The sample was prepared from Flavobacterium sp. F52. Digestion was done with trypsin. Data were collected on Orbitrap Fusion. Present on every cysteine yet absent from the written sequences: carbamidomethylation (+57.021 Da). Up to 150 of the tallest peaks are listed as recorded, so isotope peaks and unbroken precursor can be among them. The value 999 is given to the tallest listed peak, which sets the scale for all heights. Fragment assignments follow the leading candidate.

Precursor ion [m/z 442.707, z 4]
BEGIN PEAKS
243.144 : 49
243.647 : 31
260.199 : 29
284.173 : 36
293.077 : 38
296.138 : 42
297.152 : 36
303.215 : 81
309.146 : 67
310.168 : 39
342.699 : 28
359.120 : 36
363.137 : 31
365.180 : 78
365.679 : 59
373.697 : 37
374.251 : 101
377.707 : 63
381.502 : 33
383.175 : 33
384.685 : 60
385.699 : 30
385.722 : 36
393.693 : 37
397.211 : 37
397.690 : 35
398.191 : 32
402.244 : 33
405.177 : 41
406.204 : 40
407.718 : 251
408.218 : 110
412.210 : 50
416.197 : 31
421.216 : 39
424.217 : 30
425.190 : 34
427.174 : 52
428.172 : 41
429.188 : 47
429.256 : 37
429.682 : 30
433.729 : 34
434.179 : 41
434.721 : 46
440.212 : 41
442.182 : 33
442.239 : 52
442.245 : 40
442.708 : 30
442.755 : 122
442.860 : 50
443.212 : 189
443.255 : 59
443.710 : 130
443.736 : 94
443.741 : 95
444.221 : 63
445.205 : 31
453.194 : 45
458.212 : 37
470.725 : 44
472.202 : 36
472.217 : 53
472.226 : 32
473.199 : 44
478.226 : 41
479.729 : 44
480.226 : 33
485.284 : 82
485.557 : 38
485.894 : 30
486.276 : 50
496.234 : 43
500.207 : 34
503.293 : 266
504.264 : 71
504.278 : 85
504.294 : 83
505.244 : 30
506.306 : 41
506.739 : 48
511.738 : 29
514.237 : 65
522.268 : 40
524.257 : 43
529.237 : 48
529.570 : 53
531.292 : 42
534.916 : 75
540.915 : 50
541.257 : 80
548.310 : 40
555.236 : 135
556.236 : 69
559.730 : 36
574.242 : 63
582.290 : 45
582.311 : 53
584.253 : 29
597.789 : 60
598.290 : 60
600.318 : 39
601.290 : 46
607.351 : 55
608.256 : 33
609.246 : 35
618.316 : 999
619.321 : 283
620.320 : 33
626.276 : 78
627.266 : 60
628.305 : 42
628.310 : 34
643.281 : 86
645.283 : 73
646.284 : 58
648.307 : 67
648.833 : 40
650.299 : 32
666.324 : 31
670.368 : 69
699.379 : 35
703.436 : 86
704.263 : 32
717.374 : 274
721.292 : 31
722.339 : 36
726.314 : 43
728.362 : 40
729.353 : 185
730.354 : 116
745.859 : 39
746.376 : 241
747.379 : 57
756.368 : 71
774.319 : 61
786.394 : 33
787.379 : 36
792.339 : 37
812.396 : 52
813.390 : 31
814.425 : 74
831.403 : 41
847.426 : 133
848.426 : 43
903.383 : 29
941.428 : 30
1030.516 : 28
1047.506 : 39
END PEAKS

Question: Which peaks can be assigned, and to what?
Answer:
mz,ion
243.14,y4-H2O^2
243.65,y4-H2O^2 13C
303.22,y2
365.18,y6-NH3^2
365.68,y6-NH3^2 13C
373.70,y6^2
374.25,y3
424.22,y7^2
427.17,int MGHT
442.71,parent^4
473.20,b4
478.23,y12^3
479.73,y8-H2O^2
480.23,y8-H2O^2 13C
485.28,y4-H2O
486.28,y4-NH3
503.29,y4
504.29,y4 13C
524.26,y9^2
540.92,y14^3
574.24,b5
597.79,y10^2
598.29,y10^2 13C
600.32,y5-H2O
601.29,y5-NH3
618.32,y5
619.32,y5 13C
620.32,y5 13C2
648.31,y11^2
728.36,y6-H2O
729.35,y6-NH3
730.35,y6-NH3 13C
746.38,y6
747.38,y6 13C
792.34,b7
847.43,y7
848.43,y7 13C
903.38,b8-H2O
1047.51,y9

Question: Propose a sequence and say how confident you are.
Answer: {"FMGHTFAETQDEAKR": "99%"}

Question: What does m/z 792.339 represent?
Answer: The ion observed at m/z 792.339 is b7. It represents the first 7 residues (FMGHTFA), charge 1+.

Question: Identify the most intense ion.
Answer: m/z 618.316 is labelled y5, which refers to the last 5 residues (DEAKR), charge 1+.

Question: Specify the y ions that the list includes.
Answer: y2, y3, y4, y5, y6, y7, y9, y10, y11, y12 and y14.

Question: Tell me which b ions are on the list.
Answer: b4, b5 and b7.